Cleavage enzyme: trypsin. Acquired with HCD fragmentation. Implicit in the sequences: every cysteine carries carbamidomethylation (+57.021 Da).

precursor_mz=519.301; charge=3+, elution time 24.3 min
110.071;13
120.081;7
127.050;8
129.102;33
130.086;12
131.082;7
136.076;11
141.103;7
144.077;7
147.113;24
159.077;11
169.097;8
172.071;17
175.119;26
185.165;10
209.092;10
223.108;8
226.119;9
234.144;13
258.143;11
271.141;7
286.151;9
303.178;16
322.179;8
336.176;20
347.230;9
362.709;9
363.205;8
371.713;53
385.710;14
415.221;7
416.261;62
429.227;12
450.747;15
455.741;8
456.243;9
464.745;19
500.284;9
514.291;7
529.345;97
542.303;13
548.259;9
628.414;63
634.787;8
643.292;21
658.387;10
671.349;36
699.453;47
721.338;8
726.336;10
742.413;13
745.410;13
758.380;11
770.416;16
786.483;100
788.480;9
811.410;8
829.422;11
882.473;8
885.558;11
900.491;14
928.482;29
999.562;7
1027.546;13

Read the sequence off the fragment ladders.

At charge 3+, a precursor m/z of 519.301 gives a neutral mass of 1554.881 Da.

In the y series, reading runs from the C-terminus and begins at water plus a proton (19.018):
y1 175.119: +156.101 = R
y2 303.178: +128.059 = Q
y3 416.261: +113.083 = L/I
y4 529.345: +113.084 = L/I
y5 628.414: +99.069 = V
y6 699.453: +71.039 = A
y7 786.483: +87.030 = S
y8 885.558: +99.075 = V
The whole peptide (MH+) lies 670.33 above the last y ion, matching an unread stretch

Series: b; read from: N-terminus; start: a proton (1.007):
b ion 542.303: +541.296 = an unread stretch
b ion 671.349: +129.046 = E
b ion 770.416: +99.067 = V
b ion 928.482: +158.066 = perhaps A + S, or G + T (order unknown)
b ion 1027.546: +99.064 = V

Together the steps give [gap 541.296]EVSAVLLQR, with each open stretch written as its mass. Leu and Ile weigh the same, so both are written L.

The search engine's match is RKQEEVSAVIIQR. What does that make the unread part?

541.296 = RKQE (calculated 541.297)
Calculated mass 1554.884 Da; observed 1554.881 Da.

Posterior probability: 98%
Annotation: 131.082 int(SA-28) | 159.077 int(SA) | 175.119 y1 | 258.143 int(VSA) | 286.151 y2-17 | 303.178 y2 | 336.176 b5^2 | 385.710 b6^2 | 416.261 y3 | 429.227 b7^2 | 455.741 b8-18^2 | 464.745 b8^2 | 529.345 y4 | 542.303 b4 | 628.414 y5 | 671.349 b5 | 699.453 y6 | 770.416 b6 | 786.483 y7 | 885.558 y8 | 900.491 a8 | 928.482 b8 | 999.562 a9 | 1027.546 b9